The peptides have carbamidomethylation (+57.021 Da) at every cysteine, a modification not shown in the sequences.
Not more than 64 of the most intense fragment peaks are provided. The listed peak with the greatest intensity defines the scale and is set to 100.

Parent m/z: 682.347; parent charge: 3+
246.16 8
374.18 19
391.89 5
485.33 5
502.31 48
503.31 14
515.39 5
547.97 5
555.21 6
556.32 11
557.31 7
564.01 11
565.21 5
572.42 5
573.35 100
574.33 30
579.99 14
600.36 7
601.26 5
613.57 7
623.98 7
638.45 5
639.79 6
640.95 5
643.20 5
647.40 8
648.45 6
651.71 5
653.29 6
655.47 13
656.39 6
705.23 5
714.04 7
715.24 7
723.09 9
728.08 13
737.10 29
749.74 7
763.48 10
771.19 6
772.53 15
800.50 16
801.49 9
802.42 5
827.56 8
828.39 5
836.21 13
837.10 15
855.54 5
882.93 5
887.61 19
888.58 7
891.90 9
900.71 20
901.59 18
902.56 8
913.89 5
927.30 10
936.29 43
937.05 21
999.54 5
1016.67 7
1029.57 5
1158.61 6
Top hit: TAKDALS(fo)SVQESQVAQQAR (favoured) / TAKDALSS(fo)VQESQVAQQAR (outside chance)
Species: Homo sapiens
Observed mass: 2044.019 Da
Assignments, assuming the first:
246.16	y_2
374.18	y_3
485.33	y_4-NH3
502.31	y_4
503.31	y_4 iso1
515.39	b_10(2+)
556.32	y_5-NH3
564.01	y_10-H2O(2+)
572.42	a_6
573.35	y_5
574.33	y_5 iso1
579.99	b_11(2+)
600.36	b_6
655.47	y_6-NH3
656.39	y_6-NH3 iso1
728.08	b_14-H2O(2+)
737.10	b_14(2+)
763.48	b_15-H2O(2+)
772.53	b_15(2+)
800.50	y_7
801.49	y_7 iso1
827.56	b_16-H2O(2+)
887.61	y_8
888.58	y_8 iso1
900.71	b_17(2+)
936.29	b_18(2+)
999.54	y_9-NH3
1016.67	y_9
1029.57	b_10
1158.61	b_11

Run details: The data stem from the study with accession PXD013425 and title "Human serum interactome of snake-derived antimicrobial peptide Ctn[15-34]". The sample under study is from Homo sapiens. Experimental condition: material: serum; extract: affinity purification. The digesting enzyme was trypsin. Note that the data were acquired on LTQ Orbitrap Velos with CID fragmentation. MS2 resolution: low (0.5 m/z tolerance).